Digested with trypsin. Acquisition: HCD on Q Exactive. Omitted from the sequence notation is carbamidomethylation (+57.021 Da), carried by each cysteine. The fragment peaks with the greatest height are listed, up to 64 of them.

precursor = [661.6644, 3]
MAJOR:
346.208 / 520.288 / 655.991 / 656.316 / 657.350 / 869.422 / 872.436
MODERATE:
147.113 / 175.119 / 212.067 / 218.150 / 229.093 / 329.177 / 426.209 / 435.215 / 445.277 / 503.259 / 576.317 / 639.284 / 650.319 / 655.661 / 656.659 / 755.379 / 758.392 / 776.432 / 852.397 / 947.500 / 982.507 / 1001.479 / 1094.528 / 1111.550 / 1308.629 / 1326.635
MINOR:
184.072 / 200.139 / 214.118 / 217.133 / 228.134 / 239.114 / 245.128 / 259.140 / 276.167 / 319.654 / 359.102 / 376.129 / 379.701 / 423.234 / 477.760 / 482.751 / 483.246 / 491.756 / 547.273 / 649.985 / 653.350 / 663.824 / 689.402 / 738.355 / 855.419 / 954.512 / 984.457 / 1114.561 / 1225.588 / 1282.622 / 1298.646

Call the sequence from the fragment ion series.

In neutral form, the 3+ precursor at m/z 661.6644 has a mass of 1981.971 Da.

y series, read from the C-terminus, starting from water plus a proton (19.018):
y1 175.119: +156.101 = R
y2 276.167: +101.048 = T
y3 423.234: +147.067 = F
y4 520.288: +97.054 = P
y5 657.350: +137.062 = H
y6 758.392: +101.042 = T
y7 872.436: +114.044 = N
y8 1001.479: +129.043 = E
y9 1114.561: +113.082 = L/I
From: last y ion; to: whole peptide (MH+); difference: 868.42 = a gap, left open

The b ions, taken from the N-terminus, build up from a proton (1.007):
b? 656.316: +655.309 = a gap, left open
b? 755.379: +99.063 = V
b? 869.422: +114.043 = N
b? 982.507: +113.085 = L/I
b? 1111.550: +129.043 = E
b? 1225.588: +114.038 = N
b? 1326.635: +101.047 = T

That gives [655.309 Da]VNLENTHPFTR; these steps do not settle the rest. Leu and Ile weigh the same, so both are written L.

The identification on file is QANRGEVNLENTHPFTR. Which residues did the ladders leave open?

655.309 Da is QANRGE, whose residues add up to 655.304.
The peptide's calculated mass is 1981.972 Da.

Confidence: 99%
Annotation: [(175.119, "y1"), (200.139, "internal NL-CO"), (214.118, "internal VN"), (217.133, "internal PF-CO"), (228.134, "internal NL"), (239.114, "internal TH"), (245.128, "internal PF"), (259.140, "y2-NH3"), (276.167, "y2"), (319.654, "b6-H2O++"), (329.177, "y5++"), (379.701, "y6++"), (423.234, "y3"), (426.209, "b8-H2O++"), (435.215, "b8++"), (482.751, "b9-H2O++"), (483.246, "b9-NH3++"), (491.756, "b9++"), (503.259, "y4-NH3"), (520.288, "y4"), (547.273, "b10-H2O++"), (639.284, "b6-NH3"), (655.661, "precursor-H2O+++"), (655.991, "precursor-NH3+++"), (656.316, "b6"), (657.350, "y5"), (663.824, "b12++"), (738.355, "b7-NH3"), (755.379, "b7"), (758.392, "y6"), (852.397, "b8-NH3"), (855.419, "y7-NH3"), (869.422, "b8"), (872.436, "y7"), (954.512, "a9"), (982.507, "b9"), (984.457, "y8-NH3"), (1001.479, "y8"), (1094.528, "b10-NH3"), (1111.550, "b10"), (1114.561, "y9"), (1225.588, "b11"), (1298.646, "a12"), (1308.629, "b12-H2O"), (1326.635, "b12")]
Likely co-fragmented peptide: NNM(+15.99)GNSLMVGAAK (2+, m/z 661.81): y1 147.113, y2 218.150, b2 229.093, y4 346.208, b3 376.129, y5 445.277, y6 576.317, y7 689.402, y8 776.432, y10 947.500